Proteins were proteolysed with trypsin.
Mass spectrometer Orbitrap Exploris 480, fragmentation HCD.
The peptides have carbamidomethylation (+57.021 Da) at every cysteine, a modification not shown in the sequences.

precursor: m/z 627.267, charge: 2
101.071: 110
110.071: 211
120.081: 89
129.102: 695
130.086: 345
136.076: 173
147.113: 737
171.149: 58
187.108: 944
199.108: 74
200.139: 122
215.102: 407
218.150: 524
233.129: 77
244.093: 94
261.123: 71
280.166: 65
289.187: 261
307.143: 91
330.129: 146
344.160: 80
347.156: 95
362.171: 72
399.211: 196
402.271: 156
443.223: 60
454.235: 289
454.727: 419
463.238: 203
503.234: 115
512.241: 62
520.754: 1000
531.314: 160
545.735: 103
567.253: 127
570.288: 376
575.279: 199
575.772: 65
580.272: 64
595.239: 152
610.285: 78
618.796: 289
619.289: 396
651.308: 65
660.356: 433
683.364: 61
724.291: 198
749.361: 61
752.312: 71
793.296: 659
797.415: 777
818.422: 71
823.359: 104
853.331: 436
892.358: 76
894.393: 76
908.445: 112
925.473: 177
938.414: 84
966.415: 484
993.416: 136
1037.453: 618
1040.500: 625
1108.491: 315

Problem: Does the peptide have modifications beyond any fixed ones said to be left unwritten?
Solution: No reportable modification.

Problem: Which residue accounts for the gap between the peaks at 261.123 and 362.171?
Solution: Taking the difference yields 101.048, in agreement with threonine (T), residue mass 101.048.

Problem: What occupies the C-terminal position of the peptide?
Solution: Lysine, K.

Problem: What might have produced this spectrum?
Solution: YPTVPCNDCK
Chance of being right: 99%

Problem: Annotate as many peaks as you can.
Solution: [(129.102, "y1-H2O"), (130.086, "y1-NH3"), (136.076, "imm. Y"), (147.113, "y1"), (233.129, "a2"), (261.123, "b2"), (307.143, "y2"), (344.160, "b3-H2O"), (362.171, "b3"), (545.735, "y9(2+)"), (793.296, "y6"), (892.358, "y7"), (993.416, "y8")]

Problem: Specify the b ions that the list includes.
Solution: b2 and b3.